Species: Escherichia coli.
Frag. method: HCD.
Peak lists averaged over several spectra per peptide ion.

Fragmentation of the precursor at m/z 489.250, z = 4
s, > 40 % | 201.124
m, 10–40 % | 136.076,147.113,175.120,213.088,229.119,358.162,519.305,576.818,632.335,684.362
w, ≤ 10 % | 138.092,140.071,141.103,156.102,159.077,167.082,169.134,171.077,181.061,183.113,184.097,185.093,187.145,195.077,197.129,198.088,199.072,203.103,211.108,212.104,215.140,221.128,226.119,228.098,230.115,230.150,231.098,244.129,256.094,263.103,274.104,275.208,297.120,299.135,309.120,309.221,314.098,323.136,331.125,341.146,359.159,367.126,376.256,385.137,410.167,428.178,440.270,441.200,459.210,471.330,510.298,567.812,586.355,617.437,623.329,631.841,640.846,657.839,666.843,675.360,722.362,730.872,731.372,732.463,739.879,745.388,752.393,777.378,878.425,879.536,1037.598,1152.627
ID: DLETQSQDGTFDKLTKK
Chance of being right: 99%
PTMs: none; Formula: C83H136N22O32; Explained intensity: 69%; Bonds covered: 13 of 16; Taxon: Escherichia coli; Order not shown by the fragments: D1-L2, G9-T10, K13-L14
Peak identities: {"147.113": "y1", "159.077": "GT internal", "187.145": "LT-CO internal", "197.129": "LT-H2O internal", "201.124": "a2", "203.103": "ET-CO internal", "211.108": "b2-H2O", "212.104": "TQ-H2O internal", "213.088": "ET-H2O internal", "215.140": "LT internal", "229.119": "b2", "230.115": "TQ internal", "230.150": "TK internal", "231.098": "ET internal", "244.129": "DK internal", "256.094": "DGT-H2O internal", "263.103": "FD internal", "274.104": "DGT internal", "275.208": "y2", "309.221": "y5++", "331.125": "SQD internal", "341.146": "ETQ-H2O internal", "358.162": "b3", "359.159": "ETQ internal", "376.256": "y3", "440.270": "y7++", "441.200": "b4-H2O", "459.210": "b4", "471.330": "y4-H2O", "510.298": "y9-H2O++", "519.305": "y9++", "567.812": "y10-H2O++", "576.818": "y10++", "617.437": "y5", "631.841": "y11-H2O++", "632.335": "y11-NH3++", "640.846": "y11++", "675.360": "y12-H2O++", "684.362": "y12++", "732.463": "y6", "739.879": "y13-NH3++", "879.536": "y7", "1037.598": "y9", "1152.627": "y10"}